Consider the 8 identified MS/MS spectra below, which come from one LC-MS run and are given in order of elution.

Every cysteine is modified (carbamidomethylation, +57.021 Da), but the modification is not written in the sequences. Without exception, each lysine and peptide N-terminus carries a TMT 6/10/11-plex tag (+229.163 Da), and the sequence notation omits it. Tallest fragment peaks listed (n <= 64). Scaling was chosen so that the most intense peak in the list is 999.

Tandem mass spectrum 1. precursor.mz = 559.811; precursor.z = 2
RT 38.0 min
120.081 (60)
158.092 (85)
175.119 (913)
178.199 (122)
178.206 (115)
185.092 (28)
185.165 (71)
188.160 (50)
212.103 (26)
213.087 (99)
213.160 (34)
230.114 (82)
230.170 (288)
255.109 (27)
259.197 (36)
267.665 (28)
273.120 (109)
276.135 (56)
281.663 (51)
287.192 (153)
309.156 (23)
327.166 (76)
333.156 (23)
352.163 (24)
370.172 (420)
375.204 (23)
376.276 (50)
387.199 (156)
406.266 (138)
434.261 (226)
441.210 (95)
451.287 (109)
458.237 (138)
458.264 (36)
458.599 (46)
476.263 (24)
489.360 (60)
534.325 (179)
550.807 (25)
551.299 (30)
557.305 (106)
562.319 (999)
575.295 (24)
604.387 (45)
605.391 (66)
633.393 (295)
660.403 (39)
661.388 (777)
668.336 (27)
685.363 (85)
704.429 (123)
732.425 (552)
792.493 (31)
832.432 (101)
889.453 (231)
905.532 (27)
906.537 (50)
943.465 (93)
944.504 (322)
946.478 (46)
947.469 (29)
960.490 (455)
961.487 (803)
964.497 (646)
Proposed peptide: GFQVAPDR 99%
Calculated monoisotopic mass: 1117.6083 Da
Cleavages seen: 6 of 7
Taxon: Mus musculus
Observed mass: 1117.607 Da
Annotated peaks:
m/z 175.12: y1
m/z 387.20: y3
m/z 458.24: y4
m/z 557.31: y5
m/z 685.36: y6
m/z 832.43: y7
m/z 287.19: b1
m/z 434.26: b2
m/z 562.32: b3
m/z 661.39: b4
m/z 732.43: b5
m/z 944.50: b7
m/z 158.09: y1-NH3
m/z 273.12: y2-NH3
m/z 370.17: y3-NH3
m/z 441.21: y4-NH3
m/z 668.34: y6-NH3
m/z 259.20: a1
m/z 406.27: a2
m/z 534.33: a3
m/z 633.39: a4
m/z 704.43: a5
m/z 550.81: precursor-H2O++
m/z 551.30: precursor-NH3++
m/z 185.09: PD-CO internal
m/z 213.09: PD internal
m/z 276.14: FQ internal
m/z 375.20: FQV internal
m/z 120.08: imm F
m/z 230.17: cleaved tag

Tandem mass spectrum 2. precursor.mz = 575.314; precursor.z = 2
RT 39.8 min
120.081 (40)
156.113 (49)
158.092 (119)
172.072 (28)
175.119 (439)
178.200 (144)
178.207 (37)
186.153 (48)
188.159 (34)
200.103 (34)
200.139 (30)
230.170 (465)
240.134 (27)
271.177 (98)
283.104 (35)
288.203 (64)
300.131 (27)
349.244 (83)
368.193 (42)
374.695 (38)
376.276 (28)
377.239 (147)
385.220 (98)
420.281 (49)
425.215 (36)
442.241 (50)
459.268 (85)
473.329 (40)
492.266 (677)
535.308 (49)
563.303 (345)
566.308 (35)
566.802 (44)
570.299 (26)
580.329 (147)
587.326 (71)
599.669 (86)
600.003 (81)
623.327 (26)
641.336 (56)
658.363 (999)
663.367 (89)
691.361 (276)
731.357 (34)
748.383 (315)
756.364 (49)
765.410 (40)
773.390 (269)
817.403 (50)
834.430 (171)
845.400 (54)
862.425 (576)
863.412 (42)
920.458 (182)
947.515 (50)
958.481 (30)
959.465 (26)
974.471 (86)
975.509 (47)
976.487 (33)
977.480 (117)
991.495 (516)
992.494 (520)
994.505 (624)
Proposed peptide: FDAQGNLR 99%
Calculated monoisotopic mass: 1148.6141 Da
Cleavages seen: 7 of 7
Taxon: Mus musculus
Observed mass: 1148.613 Da
Annotated peaks:
m/z 175.12: y1
m/z 288.20: y2
m/z 459.27: y4
m/z 587.33: y5
m/z 658.36: y6
m/z 773.39: y7
m/z 377.24: b1
m/z 492.27: b2
m/z 563.30: b3
m/z 691.36: b4
m/z 748.38: b5
m/z 862.43: b6
m/z 975.51: b7
m/z 158.09: y1-NH3
m/z 271.18: y2-NH3
m/z 385.22: y3-NH3
m/z 442.24: y4-NH3
m/z 570.30: y5-NH3
m/z 641.34: y6-NH3
m/z 756.36: y7-NH3
m/z 731.36: b5-NH3
m/z 845.40: b6-NH3
m/z 958.48: b7-NH3
m/z 349.24: a1
m/z 535.31: a3
m/z 663.37: a4
m/z 834.43: a6
m/z 947.52: a7
m/z 566.31: precursor-H2O++
m/z 566.80: precursor-NH3++
m/z 172.07: GN internal
m/z 200.10: AQ internal
m/z 300.13: QGN internal
m/z 120.08: imm F
m/z 230.17: cleaved tag

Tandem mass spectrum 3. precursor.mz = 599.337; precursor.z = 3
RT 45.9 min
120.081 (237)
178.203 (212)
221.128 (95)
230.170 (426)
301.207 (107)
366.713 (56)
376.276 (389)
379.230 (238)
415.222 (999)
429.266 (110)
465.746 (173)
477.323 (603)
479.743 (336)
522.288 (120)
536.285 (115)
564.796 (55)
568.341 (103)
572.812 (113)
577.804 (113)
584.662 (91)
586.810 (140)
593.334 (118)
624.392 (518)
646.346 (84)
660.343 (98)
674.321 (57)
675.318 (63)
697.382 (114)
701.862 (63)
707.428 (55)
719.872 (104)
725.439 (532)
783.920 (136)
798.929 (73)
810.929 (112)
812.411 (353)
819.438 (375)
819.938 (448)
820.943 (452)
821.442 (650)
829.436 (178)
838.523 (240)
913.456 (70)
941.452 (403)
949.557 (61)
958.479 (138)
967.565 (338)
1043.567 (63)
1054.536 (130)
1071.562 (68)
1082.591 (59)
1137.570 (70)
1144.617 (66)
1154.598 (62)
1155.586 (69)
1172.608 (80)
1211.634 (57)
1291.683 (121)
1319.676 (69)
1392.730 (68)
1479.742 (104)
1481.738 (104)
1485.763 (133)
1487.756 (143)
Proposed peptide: AQREDELTFTK 99%
Calculated monoisotopic mass: 1794.9882 Da
Cleavages seen: 10 of 10
Taxon: Mus musculus
Observed mass: 1794.989 Da
Annotated peaks:
m/z 376.28: y1
m/z 477.32: y2
m/z 624.39: y3
m/z 725.44: y4
m/z 838.52: y5
m/z 967.57: y6
m/z 1082.59: y7
m/z 1211.63: y8
m/z 301.21: b1
m/z 429.27: b2
m/z 829.44: b5
m/z 415.22: b5++
m/z 958.48: b6
m/z 479.74: b6++
m/z 1071.56: b7
m/z 536.29: b7++
m/z 1172.61: b8
m/z 586.81: b8++
m/z 1319.68: b9
m/z 660.34: b9++
m/z 707.43: y4-H2O
m/z 949.56: y6-H2O
m/z 568.34: b3-NH3
m/z 697.38: b4-NH3
m/z 812.41: b5-NH3
m/z 941.45: b6-NH3
m/z 1054.54: b7-NH3
m/z 1154.60: b8-H2O
m/z 1155.59: b8-NH3
m/z 577.80: b8-H2O++
m/z 701.86: b10-H2O++
m/z 1043.57: a7
m/z 1144.62: a8
m/z 1291.68: a9
m/z 593.33: precursor-H2O+++
m/z 120.08: imm F
m/z 230.17: cleaved tag

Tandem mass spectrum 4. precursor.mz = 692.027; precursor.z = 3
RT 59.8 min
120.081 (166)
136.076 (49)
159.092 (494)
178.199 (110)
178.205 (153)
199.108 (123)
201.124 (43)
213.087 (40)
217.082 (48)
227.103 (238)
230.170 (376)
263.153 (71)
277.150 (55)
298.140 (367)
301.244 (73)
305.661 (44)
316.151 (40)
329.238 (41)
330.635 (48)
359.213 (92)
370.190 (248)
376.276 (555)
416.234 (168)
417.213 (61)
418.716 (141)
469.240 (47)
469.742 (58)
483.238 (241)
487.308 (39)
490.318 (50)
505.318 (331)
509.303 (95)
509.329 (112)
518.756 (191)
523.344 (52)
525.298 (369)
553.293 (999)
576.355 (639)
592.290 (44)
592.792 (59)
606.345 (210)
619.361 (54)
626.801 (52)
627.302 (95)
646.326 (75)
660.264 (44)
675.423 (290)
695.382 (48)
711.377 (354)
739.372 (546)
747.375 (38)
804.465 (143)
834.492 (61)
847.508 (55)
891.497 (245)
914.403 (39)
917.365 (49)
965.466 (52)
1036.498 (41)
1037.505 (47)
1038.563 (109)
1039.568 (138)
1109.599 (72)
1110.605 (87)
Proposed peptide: EGHWPEAFSEVAEK 99%
Calculated monoisotopic mass: 2073.0573 Da
Cleavages seen: 13 of 13
Taxon: Mus musculus
Observed mass: 2073.059 Da
Annotated peaks:
m/z 376.28: y1
m/z 505.32: y2
m/z 576.36: y3
m/z 675.42: y4
m/z 804.47: y5
m/z 891.50: y6
m/z 1038.56: y7
m/z 1109.60: y8
m/z 359.21: b1
m/z 416.23: b2
m/z 553.29: b3
m/z 277.15: b3++
m/z 739.37: b4
m/z 370.19: b4++
m/z 418.72: b5++
m/z 965.47: b6
m/z 483.24: b6++
m/z 1036.50: b7
m/z 518.76: b7++
m/z 592.29: b8++
m/z 487.31: y2-H2O
m/z 626.80: b9-H2O++
m/z 525.30: a3
m/z 711.38: a4
m/z 199.11: PE-CO internal
m/z 217.08: SE internal
m/z 227.10: PE internal
m/z 298.14: PEA internal
m/z 316.15: SEV internal
m/z 120.08: imm F
m/z 159.09: imm W
m/z 230.17: cleaved tag
m/z 592.79: b8++ iso1
m/z 1037.51: b7 iso1
m/z 1039.57: y7 iso1
m/z 1110.61: y8 iso1

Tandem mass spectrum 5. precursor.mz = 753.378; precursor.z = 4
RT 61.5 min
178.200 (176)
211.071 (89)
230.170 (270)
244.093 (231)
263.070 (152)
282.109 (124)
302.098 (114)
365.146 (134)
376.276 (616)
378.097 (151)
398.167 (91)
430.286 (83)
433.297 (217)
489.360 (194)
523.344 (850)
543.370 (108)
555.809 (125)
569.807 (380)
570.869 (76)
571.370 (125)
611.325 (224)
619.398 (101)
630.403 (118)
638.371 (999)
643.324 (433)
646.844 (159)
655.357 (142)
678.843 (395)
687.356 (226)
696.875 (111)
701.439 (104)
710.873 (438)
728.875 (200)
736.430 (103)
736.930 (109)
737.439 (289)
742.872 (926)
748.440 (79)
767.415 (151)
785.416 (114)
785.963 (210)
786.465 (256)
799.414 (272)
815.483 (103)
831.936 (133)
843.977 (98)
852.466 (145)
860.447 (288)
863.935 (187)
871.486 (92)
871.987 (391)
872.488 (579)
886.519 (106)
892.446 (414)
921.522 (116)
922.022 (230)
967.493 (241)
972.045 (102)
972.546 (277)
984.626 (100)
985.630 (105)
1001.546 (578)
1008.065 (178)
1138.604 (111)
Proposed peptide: TVLSANADHM[+15.9949]AQIEGLM[+15.9949]DDVDFK 99%
Calculated monoisotopic mass: 3009.4829 Da
Cleavages seen: 20 of 22
Taxon: Mus musculus
Observed mass: 3009.483 Da
Annotated peaks:
m/z 376.28: y1
m/z 523.34: y2
m/z 638.37: y3
m/z 737.44: y4
m/z 852.47: y5
m/z 967.49: y6
m/z 430.29: b2
m/z 543.37: b3
m/z 630.40: b4
m/z 701.44: b5
m/z 815.48: b6
m/z 886.52: b7
m/z 1001.55: b8
m/z 1138.60: b9
m/z 569.81: b9++
m/z 643.32: b10++
m/z 678.84: b11++
m/z 742.87: b12++
m/z 799.41: b13++
m/z 863.94: b14++
m/z 892.45: b15++
m/z 263.07: M[+15.9949]D internal
m/z 378.10: M[+15.9949]DD internal
m/z 230.17: cleaved tag

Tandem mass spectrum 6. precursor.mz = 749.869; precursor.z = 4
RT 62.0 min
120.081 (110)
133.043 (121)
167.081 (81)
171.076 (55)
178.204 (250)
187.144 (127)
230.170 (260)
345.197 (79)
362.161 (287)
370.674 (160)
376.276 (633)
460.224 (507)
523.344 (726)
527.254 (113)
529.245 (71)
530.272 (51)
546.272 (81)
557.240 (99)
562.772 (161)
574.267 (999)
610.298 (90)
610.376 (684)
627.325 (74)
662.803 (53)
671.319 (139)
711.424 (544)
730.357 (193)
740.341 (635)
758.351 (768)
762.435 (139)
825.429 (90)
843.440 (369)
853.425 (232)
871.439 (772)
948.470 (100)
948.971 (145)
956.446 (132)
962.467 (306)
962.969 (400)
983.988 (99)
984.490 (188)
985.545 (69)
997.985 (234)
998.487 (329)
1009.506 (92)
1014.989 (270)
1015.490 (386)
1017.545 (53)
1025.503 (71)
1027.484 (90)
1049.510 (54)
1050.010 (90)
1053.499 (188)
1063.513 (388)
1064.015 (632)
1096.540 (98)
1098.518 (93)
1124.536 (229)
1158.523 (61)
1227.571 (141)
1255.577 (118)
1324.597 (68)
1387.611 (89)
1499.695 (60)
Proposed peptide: DDNPSLPPFERPEAEAMCTSFK 99%
Calculated monoisotopic mass: 2995.4461 Da
Cleavages seen: 15 of 21
Taxon: Mus musculus
Observed mass: 2995.447 Da
Annotated peaks:
m/z 376.28: y1
m/z 523.34: y2
m/z 610.38: y3
m/z 711.42: y4
m/z 1499.70: y11
m/z 1014.99: y15++
m/z 345.20: b1
m/z 460.22: b2
m/z 574.27: b3
m/z 671.32: b4
m/z 758.35: b5
m/z 871.44: b6
m/z 962.47: b15++
m/z 997.99: b16++
m/z 1063.51: b17++
m/z 984.49: y6-H2O
m/z 557.24: b3-NH3
m/z 740.34: b5-H2O
m/z 853.43: b6-H2O
m/z 546.27: a3
m/z 730.36: a5
m/z 843.44: a6
m/z 530.27: PFER internal
m/z 627.33: PPFER internal
m/z 120.08: imm F
m/z 133.04: imm C(cam)
m/z 230.17: cleaved tag
m/z 962.97: b15++ iso1
m/z 998.49: b16++ iso1
m/z 1015.49: y15++ iso1
m/z 1064.02: b17++ iso1

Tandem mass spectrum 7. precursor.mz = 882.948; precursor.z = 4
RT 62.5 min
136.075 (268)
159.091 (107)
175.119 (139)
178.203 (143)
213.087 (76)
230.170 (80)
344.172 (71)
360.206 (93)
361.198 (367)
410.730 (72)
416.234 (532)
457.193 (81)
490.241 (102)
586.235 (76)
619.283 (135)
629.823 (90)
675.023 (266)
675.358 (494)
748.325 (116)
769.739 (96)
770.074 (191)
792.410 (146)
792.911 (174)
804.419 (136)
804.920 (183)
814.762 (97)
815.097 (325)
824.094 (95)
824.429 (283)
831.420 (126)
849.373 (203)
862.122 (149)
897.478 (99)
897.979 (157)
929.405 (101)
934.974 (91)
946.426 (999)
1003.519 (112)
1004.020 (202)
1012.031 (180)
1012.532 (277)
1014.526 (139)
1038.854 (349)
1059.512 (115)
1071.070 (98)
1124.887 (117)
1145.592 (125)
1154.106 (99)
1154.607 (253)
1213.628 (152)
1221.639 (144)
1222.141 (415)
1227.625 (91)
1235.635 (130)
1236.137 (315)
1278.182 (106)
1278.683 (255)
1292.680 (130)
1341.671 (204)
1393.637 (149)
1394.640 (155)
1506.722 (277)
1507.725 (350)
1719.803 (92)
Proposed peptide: ADFREPNAQVSRPIPDIGGGYIPTEEEWR 99%
Calculated monoisotopic mass: 3527.7636 Da
Cleavages seen: 14 of 28
Taxon: Mus musculus
Observed mass: 3527.763 Da
Annotated peaks:
m/z 175.12: y1
m/z 361.20: y2
m/z 490.24: y3
m/z 619.28: y4
m/z 748.33: y5
m/z 849.37: y6
m/z 946.43: y7
m/z 1059.51: y8
m/z 1393.64: y12
m/z 1506.72: y13
m/z 416.23: b2
m/z 360.21: b4++
m/z 629.82: b9++
m/z 1012.03: b16++
m/z 675.02: b16+++
m/z 1154.11: b20++
m/z 769.74: b20+++
m/z 1235.64: b21++
m/z 824.09: b21+++
m/z 344.17: y2-NH3
m/z 929.41: y7-NH3
m/z 831.42: b5-NH3
m/z 792.41: b12-NH3++
m/z 897.48: b14-NH3++
m/z 1003.52: b16-NH3++
m/z 1145.59: b20-NH3++
m/z 213.09: PD internal
m/z 457.19: PTEE internal
m/z 586.24: PTEEE internal
m/z 136.08: imm Y
m/z 159.09: imm W
m/z 230.17: cleaved tag
m/z 675.36: b16+++ iso1
m/z 770.07: b20+++ iso1
m/z 792.91: b12-NH3++ iso1
m/z 897.98: b14-NH3++ iso1
m/z 1004.02: b16-NH3++ iso1
m/z 1012.53: b16++ iso1
m/z 1154.61: b20++ iso1
m/z 1236.14: b21++ iso1
m/z 1394.64: y12 iso1
m/z 1507.73: y13 iso1

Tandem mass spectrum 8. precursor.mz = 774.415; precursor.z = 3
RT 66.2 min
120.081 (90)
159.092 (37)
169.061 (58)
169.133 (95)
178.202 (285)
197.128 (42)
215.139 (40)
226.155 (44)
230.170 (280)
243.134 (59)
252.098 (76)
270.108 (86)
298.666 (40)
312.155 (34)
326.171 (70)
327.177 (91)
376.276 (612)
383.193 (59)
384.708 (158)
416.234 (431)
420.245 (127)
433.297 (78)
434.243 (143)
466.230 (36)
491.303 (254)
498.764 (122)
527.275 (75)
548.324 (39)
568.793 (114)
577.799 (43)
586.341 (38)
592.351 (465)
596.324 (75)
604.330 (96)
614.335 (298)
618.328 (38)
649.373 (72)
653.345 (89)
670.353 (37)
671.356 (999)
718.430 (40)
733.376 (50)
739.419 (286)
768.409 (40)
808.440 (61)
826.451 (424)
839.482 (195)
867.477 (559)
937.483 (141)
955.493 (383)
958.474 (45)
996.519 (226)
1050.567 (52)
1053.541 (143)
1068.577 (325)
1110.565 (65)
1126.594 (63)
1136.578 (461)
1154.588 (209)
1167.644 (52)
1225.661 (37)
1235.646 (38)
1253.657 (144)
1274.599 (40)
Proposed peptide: ADPTGPVEGTVIESFTDK 99%
Calculated monoisotopic mass: 2320.2204 Da
Cleavages seen: 15 of 17
Taxon: Mus musculus
Observed mass: 2320.223 Da
Annotated peaks:
m/z 376.28: y1
m/z 491.30: y2
m/z 592.35: y3
m/z 739.42: y4
m/z 826.45: y5
m/z 955.49: y6
m/z 1068.58: y7
m/z 1167.64: y8
m/z 416.23: b2
m/z 614.34: b4
m/z 671.36: b5
m/z 768.41: b6
m/z 867.48: b7
m/z 996.52: b8
m/z 1053.54: b9
m/z 1154.59: b10
m/z 1253.66: b11
m/z 808.44: y5-H2O
m/z 937.48: y6-H2O
m/z 1050.57: y7-H2O
m/z 596.32: b4-H2O
m/z 653.35: b5-H2O
m/z 1136.58: b10-H2O
m/z 1235.65: b11-H2O
m/z 586.34: a4
m/z 839.48: a7
m/z 1126.59: a10
m/z 1225.66: a11
m/z 169.13: PV-CO internal
m/z 197.13: PV internal
m/z 215.14: IE-CO internal
m/z 243.13: IE internal
m/z 326.17: PVE internal
m/z 383.19: GPVE internal
m/z 120.08: imm F
m/z 230.17: cleaved tag

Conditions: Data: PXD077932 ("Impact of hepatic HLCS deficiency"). This one is from Mus musculus. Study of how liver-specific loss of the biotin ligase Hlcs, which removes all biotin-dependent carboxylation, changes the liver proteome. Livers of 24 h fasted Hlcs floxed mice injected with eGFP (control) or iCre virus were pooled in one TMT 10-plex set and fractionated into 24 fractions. The sample: run type: fraction series; material: liver; genotype: Hlcs floxed; time: 24 h fasted; tmt mix: eGFP-injected control and iCre-injected Hlcs liver knockout; fraction: 15. Proteolysis was carried out with trypsin. MS2 spectra: HCD, acquired on Orbitrap Fusion Lumos.